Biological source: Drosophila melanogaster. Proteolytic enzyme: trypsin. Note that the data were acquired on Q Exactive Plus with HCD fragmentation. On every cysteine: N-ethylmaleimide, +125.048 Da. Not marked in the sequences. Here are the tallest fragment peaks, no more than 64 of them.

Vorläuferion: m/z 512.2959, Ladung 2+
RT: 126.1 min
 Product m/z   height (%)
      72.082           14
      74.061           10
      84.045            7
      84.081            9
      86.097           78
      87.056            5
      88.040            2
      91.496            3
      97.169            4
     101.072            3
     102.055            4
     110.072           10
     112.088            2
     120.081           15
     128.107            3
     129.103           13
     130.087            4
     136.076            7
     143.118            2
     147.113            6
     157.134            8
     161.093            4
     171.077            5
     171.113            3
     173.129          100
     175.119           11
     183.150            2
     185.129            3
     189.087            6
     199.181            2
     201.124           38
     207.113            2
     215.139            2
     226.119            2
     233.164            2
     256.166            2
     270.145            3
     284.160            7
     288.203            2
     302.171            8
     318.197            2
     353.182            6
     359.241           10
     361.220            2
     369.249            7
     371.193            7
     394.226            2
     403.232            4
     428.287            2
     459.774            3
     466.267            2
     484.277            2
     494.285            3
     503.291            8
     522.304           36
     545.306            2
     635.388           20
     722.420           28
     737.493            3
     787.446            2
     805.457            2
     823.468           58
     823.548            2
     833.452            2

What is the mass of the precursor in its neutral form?
(m/z − 1.00728) × 2 = 1022.577 Da.

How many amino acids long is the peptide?
9 residues.

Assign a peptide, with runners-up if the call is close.
SLTSIYALR
Match probability: 99%

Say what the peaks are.
74.061: T immonium
86.097: L/I immonium
112.088: R-17 immonium
136.076: Y immonium
157.134: internal AL-28
161.093: internal TS-28
171.077: internal TS-18
173.129: a2
175.119: y1
185.129: internal AL
189.087: internal TS
201.124: b2
215.139: internal LT
284.160: b3-18
288.203: y2
302.171: b3
318.197: y5^2
359.241: y3
371.193: b4-18
403.232: y7-18^2
459.774: y8-18^2
484.277: b5-18
503.291: precursor-18^2
522.304: y4
635.388: y5
722.420: y6
805.457: y7-18
823.468: y7

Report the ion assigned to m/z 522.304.
For m/z 522.304, the assignment is y4: the last 4 residues (YALR), charge 1+.